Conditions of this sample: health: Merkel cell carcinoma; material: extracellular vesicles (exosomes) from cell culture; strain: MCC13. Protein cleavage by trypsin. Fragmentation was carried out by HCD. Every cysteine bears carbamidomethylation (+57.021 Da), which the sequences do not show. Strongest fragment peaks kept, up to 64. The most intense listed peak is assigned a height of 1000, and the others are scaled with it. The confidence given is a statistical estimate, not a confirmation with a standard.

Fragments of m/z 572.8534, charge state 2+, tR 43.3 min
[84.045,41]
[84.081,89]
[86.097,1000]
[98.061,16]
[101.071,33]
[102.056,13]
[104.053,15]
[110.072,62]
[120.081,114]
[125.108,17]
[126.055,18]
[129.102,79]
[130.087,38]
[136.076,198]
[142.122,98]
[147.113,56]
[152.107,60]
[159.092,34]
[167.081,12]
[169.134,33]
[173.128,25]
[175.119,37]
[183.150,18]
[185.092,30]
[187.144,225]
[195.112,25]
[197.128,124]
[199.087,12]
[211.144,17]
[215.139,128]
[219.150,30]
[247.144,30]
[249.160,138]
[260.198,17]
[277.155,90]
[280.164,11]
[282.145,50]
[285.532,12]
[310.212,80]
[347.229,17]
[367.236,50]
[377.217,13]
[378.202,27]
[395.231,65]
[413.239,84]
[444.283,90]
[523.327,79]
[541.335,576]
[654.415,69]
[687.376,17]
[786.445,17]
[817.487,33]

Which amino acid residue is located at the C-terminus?
Lysine, symbol K.

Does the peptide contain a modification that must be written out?
None to report.

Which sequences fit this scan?
LTIYIPPSIK (prob. 0.99)

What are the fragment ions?
84.08 immonium K-NH3
86.10 immonium L/I
129.10 y1-H2O
130.09 y1-NH3
136.08 immonium Y
147.11 y1
167.08 int PS-H2O
183.15 int IP-CO
185.09 int PS
187.14 a2
195.11 int PP
197.13 b2-H2O
211.14 int IP
215.14 b2
249.16 int IY-CO
260.20 y2
277.16 int IY
282.15 int PPS
310.21 b3-H2O
347.23 y3
378.20 int TIY
395.23 int IPPS
444.28 y4
523.33 y5-H2O
541.34 y5
654.42 y6
817.49 y7